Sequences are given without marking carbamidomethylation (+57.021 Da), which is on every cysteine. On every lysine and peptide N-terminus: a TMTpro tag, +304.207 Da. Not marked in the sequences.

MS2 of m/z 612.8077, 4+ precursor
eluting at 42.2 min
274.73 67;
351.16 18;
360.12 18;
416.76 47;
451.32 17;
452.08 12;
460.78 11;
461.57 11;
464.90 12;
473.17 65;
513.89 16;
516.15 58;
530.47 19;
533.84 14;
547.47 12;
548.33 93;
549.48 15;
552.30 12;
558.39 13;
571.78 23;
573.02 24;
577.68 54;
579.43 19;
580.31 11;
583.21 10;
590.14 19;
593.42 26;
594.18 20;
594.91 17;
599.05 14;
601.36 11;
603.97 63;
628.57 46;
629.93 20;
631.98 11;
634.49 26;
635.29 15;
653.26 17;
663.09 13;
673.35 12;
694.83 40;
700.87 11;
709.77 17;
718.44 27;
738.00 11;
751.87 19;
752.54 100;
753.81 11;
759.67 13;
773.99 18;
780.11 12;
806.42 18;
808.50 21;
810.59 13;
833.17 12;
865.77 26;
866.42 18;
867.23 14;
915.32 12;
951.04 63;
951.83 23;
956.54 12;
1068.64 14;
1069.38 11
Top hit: NNGQNLDEDLGHCEPK (very high, 99%)
Modifications: only the fixed ones
Formula: C89[13C]14H164N26[15N]4O36S
Mass error: +0.8 ppm
Matched intensity: 41%
Cleavages seen: 9 of 15
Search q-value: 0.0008
Organism: Mus musculus
Measured neutral mass: 2447.202 Da
Stretches of unproven order: N1-G3, E8-G11, C13-E14
Ions assigned:
ion	m/z
y1	451.32
y2	548.33
y2^2	274.73
y9^2	694.83
y10^2	752.54
y12^3	577.68
b3	590.14
b4	718.44
b5^2	416.76
b11^2	738.00
b12^2	806.42
b14^2	951.04
y6^2 or b2-17	516.15
y2 iso1	549.48

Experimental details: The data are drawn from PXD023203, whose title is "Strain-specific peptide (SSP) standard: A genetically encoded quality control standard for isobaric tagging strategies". The sample was obtained from Mus musculus. Conditions of this sample: material: liver; mixed channels: liver from 8 mouse strains (129S1/SvImJ, A/J, C57BL/6J, CAST/EiJ, NOD/ShiLtJ, NZO/HlLtJ, PWK/PhJ, WSB/EiJ). For digestion, trypsin was used. Tandem mass spectra were obtained on Orbitrap Eclipse by means of CID fragmentation. Fragment m/z values are accurate only to about 0.5.